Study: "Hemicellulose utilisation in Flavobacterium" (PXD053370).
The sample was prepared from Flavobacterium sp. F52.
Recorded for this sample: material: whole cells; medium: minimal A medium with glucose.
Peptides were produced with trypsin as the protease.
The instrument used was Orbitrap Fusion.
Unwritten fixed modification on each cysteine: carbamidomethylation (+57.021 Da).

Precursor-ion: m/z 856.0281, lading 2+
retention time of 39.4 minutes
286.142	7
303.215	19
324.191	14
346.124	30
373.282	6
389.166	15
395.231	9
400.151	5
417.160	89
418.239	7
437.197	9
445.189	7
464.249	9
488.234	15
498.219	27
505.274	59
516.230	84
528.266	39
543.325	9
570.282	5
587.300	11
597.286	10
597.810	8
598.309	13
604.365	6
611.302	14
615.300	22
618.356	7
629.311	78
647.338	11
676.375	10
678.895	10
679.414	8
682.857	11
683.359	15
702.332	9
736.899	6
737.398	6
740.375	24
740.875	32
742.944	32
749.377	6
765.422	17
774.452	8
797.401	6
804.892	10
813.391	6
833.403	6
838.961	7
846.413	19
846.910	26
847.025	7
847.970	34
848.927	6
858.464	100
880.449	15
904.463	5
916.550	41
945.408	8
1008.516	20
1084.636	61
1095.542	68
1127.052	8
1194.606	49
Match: LLKPTGTLIVAVPNFK
Confidence: 90%
Mods: none; Molecular formula: C82H139N19O20; Calculated mass: 1710.0444 Da; Precursor error: -1.6 ppm; Cleavages seen: 4 of 15; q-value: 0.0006
Ion assignments: y4 = 505.274; y7 = 774.452; y13^2+ = 678.895; y14^2+ = 742.944; y10-NH3 = 1084.636; prec-H2O^2+ = 847.025